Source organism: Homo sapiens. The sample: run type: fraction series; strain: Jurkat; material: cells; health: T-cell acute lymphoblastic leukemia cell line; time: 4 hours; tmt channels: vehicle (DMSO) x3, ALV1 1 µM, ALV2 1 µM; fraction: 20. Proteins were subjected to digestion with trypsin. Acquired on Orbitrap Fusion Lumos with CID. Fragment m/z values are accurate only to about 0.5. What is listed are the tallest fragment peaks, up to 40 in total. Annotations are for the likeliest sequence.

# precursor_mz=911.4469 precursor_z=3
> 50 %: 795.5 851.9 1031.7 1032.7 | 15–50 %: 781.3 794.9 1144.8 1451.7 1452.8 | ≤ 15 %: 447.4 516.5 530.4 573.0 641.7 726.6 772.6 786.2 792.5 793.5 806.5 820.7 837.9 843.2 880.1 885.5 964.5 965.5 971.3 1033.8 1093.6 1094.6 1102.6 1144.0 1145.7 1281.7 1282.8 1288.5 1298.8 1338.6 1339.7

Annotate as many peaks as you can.
- y7, 1031.7
- b13++, 851.9
- y7 isotope, 1032.7
- b12++, 794.9
- b11, 1451.7
- y8, 1144.8
- b5, 792.5
- y15++, 971.3
- b7, 964.5
- b8, 1093.6
- b11++, 726.6
- y8 isotope, 1145.7
- y13++, 885.5
- b3, 530.4
- b5 isotope, 793.5
- y5, 806.5
- b7 isotope, 965.5
- y9, 1281.7
- y2, 447.4
- y8++, 573.0
- b10, 1338.6
- b8 isotope, 1094.6
- y9 isotope, 1282.8
- y12++, 820.7
- y7++, 516.5

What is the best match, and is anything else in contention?
  [TMT6plex]-NADFDGDEMNLHLPQTEEAK[TMT6plex] - 0.99

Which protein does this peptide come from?
DNA-directed RNA polymerase III subunit RPC1 (POLR3A, O14802), residues 497 to 516.

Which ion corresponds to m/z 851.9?
The signal at m/z 851.9 is annotated b13++: the first 13 residues (NADFDGDEMNLHL), charge 2+.

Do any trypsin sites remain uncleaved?
Missed sites: 0.